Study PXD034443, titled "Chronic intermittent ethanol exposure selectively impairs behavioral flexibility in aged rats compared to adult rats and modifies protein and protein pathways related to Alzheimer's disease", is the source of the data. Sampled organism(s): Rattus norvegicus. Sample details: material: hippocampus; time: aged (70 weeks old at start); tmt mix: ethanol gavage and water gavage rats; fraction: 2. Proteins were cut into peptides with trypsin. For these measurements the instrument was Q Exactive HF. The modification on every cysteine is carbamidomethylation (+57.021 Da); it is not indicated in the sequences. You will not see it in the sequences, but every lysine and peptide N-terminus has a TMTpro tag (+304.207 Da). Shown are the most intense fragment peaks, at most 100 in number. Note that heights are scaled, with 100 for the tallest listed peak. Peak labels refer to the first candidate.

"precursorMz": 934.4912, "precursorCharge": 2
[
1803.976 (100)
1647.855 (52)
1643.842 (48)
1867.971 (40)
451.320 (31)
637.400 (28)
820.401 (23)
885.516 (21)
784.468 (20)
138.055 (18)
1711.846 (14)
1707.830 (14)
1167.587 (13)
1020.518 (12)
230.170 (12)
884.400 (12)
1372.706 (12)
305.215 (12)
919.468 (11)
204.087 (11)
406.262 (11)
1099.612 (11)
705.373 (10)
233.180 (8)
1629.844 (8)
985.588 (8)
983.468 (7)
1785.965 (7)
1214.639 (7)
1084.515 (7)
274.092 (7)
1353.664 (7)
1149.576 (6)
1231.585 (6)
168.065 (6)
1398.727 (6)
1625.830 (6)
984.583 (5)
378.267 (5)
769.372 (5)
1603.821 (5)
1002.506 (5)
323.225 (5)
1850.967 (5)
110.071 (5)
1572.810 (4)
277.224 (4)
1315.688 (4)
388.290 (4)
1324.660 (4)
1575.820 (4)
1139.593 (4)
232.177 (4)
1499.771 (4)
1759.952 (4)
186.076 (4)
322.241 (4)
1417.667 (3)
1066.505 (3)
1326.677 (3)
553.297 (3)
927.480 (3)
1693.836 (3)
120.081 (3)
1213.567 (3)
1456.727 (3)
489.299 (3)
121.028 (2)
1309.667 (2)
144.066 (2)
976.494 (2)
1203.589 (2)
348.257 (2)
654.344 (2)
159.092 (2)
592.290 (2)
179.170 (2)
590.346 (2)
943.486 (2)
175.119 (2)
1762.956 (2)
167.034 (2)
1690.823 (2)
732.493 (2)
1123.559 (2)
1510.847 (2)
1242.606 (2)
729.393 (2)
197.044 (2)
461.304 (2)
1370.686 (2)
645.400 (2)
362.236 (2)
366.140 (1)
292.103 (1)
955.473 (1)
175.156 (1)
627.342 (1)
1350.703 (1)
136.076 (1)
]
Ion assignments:
- 451.32: y1
- 637.40: y2
- 784.47: y3
- 406.26: b1
- 1084.52: b7
- 1231.59: b8
- 1417.67: b9
- 1398.73: y9-CH4SO
- 1020.52: b7-CH4SO
- 1066.51: b7-H2O
- 1167.59: b8-CH4SO
- 1213.57: b8-H2O
- 1353.66: b9-CH4SO
- 378.27: a1
- 1203.59: a8
- 1867.97: p
- 120.08: F immonium
- 159.09: W immonium
- 305.22: tag ion
Peptide: TLSSM(+15.99)EDFWK
Match probability: 0.90
Mods: oxidation on M5
Chemical formula: C72[13C]14H132N14[15N]4O25S
Calculated mass: 1866.9683 Da
Precursor mass error: -0.2 ppm
Matched intensity: 27%
Source protein: Polycystin-2 (Pkd2, A6K5R6)
Location: 270-279
Taxon: Rattus norvegicus